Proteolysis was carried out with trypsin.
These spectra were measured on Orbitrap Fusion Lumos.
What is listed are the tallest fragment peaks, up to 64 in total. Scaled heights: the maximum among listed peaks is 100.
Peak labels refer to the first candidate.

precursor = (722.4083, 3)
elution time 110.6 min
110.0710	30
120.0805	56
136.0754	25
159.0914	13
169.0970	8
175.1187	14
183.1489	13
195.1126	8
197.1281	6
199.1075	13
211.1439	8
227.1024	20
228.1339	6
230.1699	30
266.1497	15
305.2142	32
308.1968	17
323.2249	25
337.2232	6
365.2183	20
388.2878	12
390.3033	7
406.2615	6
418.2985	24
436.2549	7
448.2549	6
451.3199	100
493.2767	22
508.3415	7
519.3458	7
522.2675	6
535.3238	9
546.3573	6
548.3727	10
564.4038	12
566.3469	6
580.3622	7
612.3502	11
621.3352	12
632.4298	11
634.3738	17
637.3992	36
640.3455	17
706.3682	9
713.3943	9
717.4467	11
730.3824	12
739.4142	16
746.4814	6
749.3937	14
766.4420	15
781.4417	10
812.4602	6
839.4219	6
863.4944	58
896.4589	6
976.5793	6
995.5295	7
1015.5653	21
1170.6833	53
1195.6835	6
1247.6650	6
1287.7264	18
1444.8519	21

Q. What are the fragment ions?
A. 451.3199 y1, 637.3992 y2, 766.4420 y3, 863.4944 y4, 976.5793 y5, 1170.6833 y7, 522.2675 b5, 621.3352 b6, 749.3937 b7, 896.4589 b8, 995.5295 b9, 266.1497 internal-PPA, 308.1968 internal-PPL, 365.2183 internal-PPAV, 493.2767 internal-PPAVQ, 640.3455 internal-PPAVQF, 120.0805 immonium F, 159.0914 immonium W, 305.2142 whole tag

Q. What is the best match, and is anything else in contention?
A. QQPPAVQFVPPLPEWK(+304.21) - 0.99